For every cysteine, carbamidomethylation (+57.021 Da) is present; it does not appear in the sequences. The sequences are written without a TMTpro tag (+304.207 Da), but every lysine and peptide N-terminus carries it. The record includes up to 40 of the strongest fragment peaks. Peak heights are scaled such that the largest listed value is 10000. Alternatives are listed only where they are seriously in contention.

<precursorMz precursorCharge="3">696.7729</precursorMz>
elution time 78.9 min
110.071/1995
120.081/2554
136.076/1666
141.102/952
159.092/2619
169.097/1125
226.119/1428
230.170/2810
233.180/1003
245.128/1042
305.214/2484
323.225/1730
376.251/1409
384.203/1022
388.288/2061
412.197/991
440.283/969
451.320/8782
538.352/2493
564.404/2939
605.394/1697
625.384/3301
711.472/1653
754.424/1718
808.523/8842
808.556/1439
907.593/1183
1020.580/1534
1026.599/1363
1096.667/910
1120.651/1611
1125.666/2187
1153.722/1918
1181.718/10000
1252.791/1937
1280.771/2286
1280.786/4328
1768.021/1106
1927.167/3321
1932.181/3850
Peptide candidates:
- AKPFEVPFLK	confident
Modifications: only the fixed ones | Formula: C83[13C]21H165N15[15N]6O22 | Monoisotopic mass: 2087.2965 Da | Bonds covered: 7 of 9 | Source protein: ADP-sugar pyrophosphatase (Nudt5, Q6AY63) | Specificity: one end was not made by the enzyme | Order not shown by the fragments: P3-E5
Ions assigned:
- 451.320: y1
- 564.404: y2
- 711.472: y3
- 808.523: y4
- 907.593: y5
- 376.251: b1
- 808.556: b2
- 1181.718: b5
- 1280.786: b6
- 1153.722: a5
- 1252.791: a6
- 245.128: int(PF)
- 120.081: immonium F
- 305.214: cleaved tag

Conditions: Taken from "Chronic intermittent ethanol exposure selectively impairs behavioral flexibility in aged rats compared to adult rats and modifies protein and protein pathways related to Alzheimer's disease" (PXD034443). The sample was taken from Rattus norvegicus. Recorded for this sample: material: hippocampus; time: young adult (8 weeks old at start); tmt mix: ethanol gavage and water gavage rats; fraction: 22. Proteins were proteolysed with trypsin. The mass spectrometer used for acquisition was Q Exactive HF.